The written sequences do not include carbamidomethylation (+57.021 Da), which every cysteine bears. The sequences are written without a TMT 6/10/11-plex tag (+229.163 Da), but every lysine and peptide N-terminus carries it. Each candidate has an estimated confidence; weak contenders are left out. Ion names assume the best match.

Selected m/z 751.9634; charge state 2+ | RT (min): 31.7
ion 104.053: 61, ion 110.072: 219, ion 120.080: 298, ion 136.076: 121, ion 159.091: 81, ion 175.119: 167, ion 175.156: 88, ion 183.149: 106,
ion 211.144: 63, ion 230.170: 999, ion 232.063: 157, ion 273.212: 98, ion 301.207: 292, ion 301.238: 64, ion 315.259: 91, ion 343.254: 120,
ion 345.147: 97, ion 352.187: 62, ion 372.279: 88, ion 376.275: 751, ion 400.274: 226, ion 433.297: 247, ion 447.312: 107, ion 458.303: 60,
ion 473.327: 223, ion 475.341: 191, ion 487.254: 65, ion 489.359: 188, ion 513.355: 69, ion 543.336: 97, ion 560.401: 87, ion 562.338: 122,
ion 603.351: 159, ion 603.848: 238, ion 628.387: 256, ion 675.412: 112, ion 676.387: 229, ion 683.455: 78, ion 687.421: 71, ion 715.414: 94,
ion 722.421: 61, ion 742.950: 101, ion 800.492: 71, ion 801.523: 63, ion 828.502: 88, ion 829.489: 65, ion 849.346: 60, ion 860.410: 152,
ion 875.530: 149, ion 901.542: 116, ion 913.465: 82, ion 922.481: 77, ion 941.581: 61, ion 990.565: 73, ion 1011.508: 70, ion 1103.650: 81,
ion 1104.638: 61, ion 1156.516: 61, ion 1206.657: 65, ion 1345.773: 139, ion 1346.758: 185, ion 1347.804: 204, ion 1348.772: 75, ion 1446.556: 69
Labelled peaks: 376.275 [y1 +K], 433.297 [y2 +G], 562.338 [y3 +E], 675.412 [y4 +L], 875.530 [y6 +SL], 990.565 [y7 +D], 1103.650 [y8 +L], 301.207 [b1 +A], 400.274 [b2 +V], 513.355 [b3 +L], 628.387 [b4 +D], 715.414 [b5 +S], 828.502 [b6 +L], 941.581 [b7 +L], 273.212 [a1], 372.279 [a2], 687.421 [a5], 742.950 [precursor-H2O 2+], 230.170 [cleaved tag]
Peptide: AVLDSLLEGK
Conf.: very strong, 99%
Theoretical neutral mass: 1501.9121 Da
Error: +0.1 ppm
Explained intensity: 43%
Cleavages seen: 9 of 9
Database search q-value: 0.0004
Taxon: Gallus gallus
Measured neutral mass: 1501.912 Da

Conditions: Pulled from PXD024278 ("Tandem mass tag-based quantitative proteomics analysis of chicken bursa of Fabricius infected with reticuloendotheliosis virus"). This one is from Gallus gallus. Recorded for this sample: strain: specific-pathogen-free chicken; material: bursa of Fabricius; fraction: 5. Digestion of the proteins employed trypsin. Recorded with HCD fragmentation (instrument: Q Exactive Plus).